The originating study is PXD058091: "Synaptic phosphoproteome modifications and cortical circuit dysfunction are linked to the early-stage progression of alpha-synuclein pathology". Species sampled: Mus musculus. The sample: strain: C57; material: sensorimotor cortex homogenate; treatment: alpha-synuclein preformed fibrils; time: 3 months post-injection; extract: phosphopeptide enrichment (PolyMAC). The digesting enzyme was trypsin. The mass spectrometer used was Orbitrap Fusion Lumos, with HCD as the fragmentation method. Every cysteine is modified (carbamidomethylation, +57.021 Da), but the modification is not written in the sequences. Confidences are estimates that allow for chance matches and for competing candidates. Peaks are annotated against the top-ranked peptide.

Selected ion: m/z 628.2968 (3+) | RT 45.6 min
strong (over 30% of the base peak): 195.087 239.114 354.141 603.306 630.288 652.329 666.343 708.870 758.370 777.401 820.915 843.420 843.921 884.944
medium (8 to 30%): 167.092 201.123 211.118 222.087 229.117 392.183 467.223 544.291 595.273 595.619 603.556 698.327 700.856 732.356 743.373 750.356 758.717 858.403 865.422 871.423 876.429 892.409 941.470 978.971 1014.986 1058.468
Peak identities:
| m/z | ion |
|---|---|
| 758.37 | y13-H3PO4^2+ |
| 843.92 | y15-H3PO4^2+ isotope |
| 843.42 | y15-H3PO4^2+ |
| 666.34 | y11^2+ |
| 201.12 | y2-NH3 |
| 892.41 | y15^2+ |
| 595.27 | y15^3+ |
| 700.86 | y12-H3PO4^2+ |
Putative IDs:
#1 VGLDS(ph)PAKVKEDWCAK [fairly high]
Calculated monoisotopic mass: 1881.8696 Da | Error: -0.5 ppm | Matched intensity: 23% | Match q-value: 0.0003 | From protein: Palmitoyltransferase ZDHHC23 (Zdhhc23, Q5Y5T3) | Taxon: Mus musculus | Order not fixed by the main ion series: G2-S5, P6-K16
Looks chimeric with: THDLYIQSHISENREEIEAVK [z=4] - b2 239.11, b3 354.14, b4 467.22, b5 630.29, b6 743.37